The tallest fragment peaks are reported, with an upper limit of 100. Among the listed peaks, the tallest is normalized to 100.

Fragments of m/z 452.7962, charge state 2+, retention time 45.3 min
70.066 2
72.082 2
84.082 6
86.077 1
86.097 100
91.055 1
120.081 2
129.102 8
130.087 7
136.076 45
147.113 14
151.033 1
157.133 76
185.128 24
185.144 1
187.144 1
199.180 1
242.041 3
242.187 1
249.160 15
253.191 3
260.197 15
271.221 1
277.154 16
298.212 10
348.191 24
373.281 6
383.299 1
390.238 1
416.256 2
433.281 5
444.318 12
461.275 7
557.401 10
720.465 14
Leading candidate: ALYLALLK
Assignment confidence: confident
Calculated monoisotopic mass: 903.5793 Da
Organism: Homo sapiens
Stretches of unproven order: A1-L2
Marked peaks: imm K-NH3 at 84.082, imm L/I at 86.097, y1-H2O+ at 129.102, y1-NH3+ at 130.087, imm Y at 136.076, y1+ at 147.113, a2+ at 157.133, b2+ at 185.128, y2-H2O+ at 242.187, int. LY-CO at 249.160, y2+ at 260.197, int. LY at 277.154, int. LAL at 298.212, b3+ at 348.191, y3+ at 373.281, int. LYL at 390.238, a4+ at 433.281, y4+ at 444.318, b4+ at 461.275, y5+ at 557.401, y6+ at 720.465

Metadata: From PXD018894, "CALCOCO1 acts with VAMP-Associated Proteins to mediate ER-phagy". Species sampled: Homo sapiens. Digestion protease: trypsin. Setup: Q Exactive, HCD.